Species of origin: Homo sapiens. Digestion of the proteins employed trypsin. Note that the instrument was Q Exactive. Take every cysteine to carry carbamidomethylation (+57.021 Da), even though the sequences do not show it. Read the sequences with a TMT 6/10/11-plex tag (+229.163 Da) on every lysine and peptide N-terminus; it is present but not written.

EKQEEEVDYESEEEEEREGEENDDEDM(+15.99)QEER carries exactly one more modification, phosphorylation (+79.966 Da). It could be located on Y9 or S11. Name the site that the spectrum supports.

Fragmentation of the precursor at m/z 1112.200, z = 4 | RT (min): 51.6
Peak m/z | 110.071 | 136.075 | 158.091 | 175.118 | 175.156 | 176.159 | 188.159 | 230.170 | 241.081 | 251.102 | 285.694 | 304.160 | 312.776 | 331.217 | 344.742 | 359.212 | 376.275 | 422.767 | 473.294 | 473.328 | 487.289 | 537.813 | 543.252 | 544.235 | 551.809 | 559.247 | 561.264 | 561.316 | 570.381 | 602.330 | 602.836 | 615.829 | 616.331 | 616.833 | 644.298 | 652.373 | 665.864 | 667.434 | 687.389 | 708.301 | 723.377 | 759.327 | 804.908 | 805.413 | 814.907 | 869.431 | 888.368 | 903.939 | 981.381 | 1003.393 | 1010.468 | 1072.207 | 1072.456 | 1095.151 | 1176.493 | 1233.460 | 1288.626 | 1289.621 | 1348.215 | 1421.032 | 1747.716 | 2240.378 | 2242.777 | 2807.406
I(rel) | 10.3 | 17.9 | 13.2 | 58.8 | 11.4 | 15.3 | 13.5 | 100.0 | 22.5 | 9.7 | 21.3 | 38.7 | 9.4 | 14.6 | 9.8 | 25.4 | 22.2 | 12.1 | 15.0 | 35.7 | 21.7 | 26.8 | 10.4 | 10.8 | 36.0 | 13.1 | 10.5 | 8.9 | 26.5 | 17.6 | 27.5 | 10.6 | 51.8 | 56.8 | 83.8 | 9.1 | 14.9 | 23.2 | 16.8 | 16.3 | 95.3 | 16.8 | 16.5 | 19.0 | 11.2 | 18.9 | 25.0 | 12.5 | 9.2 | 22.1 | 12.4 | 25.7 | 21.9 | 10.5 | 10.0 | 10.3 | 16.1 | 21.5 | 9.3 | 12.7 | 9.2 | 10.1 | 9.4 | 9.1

Site assignment: S11 (EKQEEEVDYES(+79.97)EEEEEREGEENDDEDM(+15.99)QEER). Ion(s) b9++ at 804.908 and b10++ at 869.431: match for S11, no match for Y9.

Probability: 90%
Close rivals: EKQEEEVDY(+79.97)ESEEEEEREGEENDDEDM(+15.99)QEER (confidence 5%)
Fragment ions (first sequence): 136.075 -> imm. Y, 158.091 -> y1-NH3, 175.118 -> y1, 230.170 -> cleaved tag, 304.160 -> y2, 331.217 -> a1, 359.212 -> b1, 422.767 -> b3++, 487.289 -> b4++, 543.252 -> y4-H2O, 544.235 -> y4-NH3, 551.809 -> b5++, 561.264 -> y4, 616.331 -> b6++, 616.833 -> b6++ isotope, 644.298 -> y5-CH4SO, 665.864 -> b7++, 708.301 -> y5, 723.377 -> b8++, 759.327 -> y6-CH4SO, 804.908 -> b9++, 805.413 -> b9++ isotope, 869.431 -> b10++, 888.368 -> y7-CH4SO, 903.939 -> b11-H3PO4++, 1003.393 -> y8-CH4SO, 1747.716 -> b24++